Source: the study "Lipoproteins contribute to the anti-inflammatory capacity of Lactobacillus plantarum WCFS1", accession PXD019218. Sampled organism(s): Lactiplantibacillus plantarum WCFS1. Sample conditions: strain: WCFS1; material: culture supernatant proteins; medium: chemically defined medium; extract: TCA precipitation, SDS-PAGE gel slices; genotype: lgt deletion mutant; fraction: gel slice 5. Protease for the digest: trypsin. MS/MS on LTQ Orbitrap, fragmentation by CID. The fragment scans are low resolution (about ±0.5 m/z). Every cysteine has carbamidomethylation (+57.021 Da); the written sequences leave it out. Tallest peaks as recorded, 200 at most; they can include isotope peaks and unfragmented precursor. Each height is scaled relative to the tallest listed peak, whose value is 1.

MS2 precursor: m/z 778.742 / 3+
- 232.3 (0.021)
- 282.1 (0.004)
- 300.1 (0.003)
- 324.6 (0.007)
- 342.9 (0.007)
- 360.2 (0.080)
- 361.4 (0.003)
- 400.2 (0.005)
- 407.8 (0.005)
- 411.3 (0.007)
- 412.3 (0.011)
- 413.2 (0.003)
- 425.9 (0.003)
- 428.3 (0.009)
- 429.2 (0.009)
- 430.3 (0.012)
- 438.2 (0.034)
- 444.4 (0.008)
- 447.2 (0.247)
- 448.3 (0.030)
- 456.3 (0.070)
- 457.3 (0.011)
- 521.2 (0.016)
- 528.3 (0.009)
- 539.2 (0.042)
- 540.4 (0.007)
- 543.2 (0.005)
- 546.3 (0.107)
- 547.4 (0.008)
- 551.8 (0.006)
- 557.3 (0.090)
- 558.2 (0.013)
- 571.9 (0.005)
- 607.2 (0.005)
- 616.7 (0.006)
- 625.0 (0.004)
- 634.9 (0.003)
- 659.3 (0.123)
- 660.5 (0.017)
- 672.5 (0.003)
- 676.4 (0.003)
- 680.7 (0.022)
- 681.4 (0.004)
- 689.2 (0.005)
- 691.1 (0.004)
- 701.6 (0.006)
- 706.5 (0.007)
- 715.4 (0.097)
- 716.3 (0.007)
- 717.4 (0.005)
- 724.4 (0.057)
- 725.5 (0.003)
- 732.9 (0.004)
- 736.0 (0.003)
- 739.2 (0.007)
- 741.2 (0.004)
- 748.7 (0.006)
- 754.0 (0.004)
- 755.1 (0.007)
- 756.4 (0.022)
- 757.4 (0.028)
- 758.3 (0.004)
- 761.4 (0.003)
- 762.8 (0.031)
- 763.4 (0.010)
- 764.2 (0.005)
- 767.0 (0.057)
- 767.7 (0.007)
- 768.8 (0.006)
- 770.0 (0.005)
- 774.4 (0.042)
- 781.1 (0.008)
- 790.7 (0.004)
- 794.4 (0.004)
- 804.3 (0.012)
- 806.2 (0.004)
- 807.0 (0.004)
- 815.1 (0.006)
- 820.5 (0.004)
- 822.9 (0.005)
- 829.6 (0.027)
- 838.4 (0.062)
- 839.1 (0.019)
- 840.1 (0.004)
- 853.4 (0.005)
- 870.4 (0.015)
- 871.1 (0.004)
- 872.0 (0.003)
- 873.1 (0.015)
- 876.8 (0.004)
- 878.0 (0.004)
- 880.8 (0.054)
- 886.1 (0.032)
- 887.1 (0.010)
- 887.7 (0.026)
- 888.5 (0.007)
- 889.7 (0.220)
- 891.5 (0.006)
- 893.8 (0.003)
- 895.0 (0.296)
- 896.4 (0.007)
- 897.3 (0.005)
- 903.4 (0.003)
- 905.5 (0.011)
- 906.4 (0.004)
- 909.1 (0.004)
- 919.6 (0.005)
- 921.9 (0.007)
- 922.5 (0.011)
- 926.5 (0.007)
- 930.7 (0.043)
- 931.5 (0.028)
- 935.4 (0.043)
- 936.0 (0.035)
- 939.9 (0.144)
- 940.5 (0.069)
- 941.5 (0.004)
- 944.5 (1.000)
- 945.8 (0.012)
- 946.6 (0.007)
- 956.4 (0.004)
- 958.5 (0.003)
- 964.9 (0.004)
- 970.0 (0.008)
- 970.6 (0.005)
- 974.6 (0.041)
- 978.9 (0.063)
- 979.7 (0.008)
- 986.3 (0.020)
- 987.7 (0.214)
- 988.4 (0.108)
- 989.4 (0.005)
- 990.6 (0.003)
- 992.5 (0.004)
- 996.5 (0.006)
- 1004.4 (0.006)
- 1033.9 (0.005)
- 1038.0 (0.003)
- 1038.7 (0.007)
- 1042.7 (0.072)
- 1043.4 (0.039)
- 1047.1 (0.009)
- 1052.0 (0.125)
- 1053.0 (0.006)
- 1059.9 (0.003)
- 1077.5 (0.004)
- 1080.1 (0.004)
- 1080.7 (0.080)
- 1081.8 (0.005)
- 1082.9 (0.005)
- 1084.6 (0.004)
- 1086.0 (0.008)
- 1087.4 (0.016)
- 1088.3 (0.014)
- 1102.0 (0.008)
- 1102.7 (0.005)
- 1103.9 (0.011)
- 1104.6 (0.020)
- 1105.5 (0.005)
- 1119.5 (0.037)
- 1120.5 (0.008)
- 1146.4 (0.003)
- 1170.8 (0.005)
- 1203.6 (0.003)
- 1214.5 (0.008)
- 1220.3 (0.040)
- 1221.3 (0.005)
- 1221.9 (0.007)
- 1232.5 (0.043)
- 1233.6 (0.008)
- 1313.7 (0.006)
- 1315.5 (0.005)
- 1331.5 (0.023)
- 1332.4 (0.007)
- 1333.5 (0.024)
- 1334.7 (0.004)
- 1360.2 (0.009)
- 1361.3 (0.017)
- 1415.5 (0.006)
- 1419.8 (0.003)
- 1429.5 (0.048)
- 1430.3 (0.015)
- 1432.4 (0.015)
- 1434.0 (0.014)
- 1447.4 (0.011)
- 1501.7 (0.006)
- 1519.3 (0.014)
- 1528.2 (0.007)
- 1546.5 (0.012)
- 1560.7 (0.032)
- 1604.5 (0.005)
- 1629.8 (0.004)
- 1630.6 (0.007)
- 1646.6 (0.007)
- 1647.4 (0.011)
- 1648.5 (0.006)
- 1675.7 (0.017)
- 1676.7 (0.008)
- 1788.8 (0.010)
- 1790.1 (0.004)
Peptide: LGATITPTDSFQQSIDLVSQGR, confident
Mods: none
Molecular formula: C100H164N28O36
Calculated mass: 2333.1863 Da
Share of listed intensity explained: 63%
Backbone bonds with an ion: 11 of 21
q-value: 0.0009
Taxon: Lactiplantibacillus plantarum
Measured neutral mass: 2333.204 Da
Ions assigned:
- 944.5: b18²⁺
- 895.0: b17²⁺
- 447.2: y4
- 889.7: y16²⁺
- 939.9: y17²⁺
- 1052.0: b20²⁺
- 659.3: y6
- 988.4: b19²⁺
- 546.3: y5
- 715.4: b14-H2O²⁺
- 557.3: b6
- 360.2: y3
- 1080.7: b21²⁺
- 456.3: b5
- 978.9: b19-H2O²⁺
- 838.4: b16²⁺
- 1232.5: b12
- 935.4: b18-H2O²⁺
- 774.4: y7
- 539.2: b6-H2O
- 974.6: y9
- 438.2: b5-H2O
- 886.1: b17-H2O²⁺
- 1560.7: b15
- 448.3: y4 13C
- 757.4: y7-NH3
- 756.4: y7-H2O
- 660.5: y6 13C
- 558.2: b6 13C
- 457.3: b5 13C
- 547.4: y5 13C
- 1233.6: b12 13C
- 540.4: b6-H2O 13C
- 758.3: y7-NH3 13C
- 361.4: y3 13C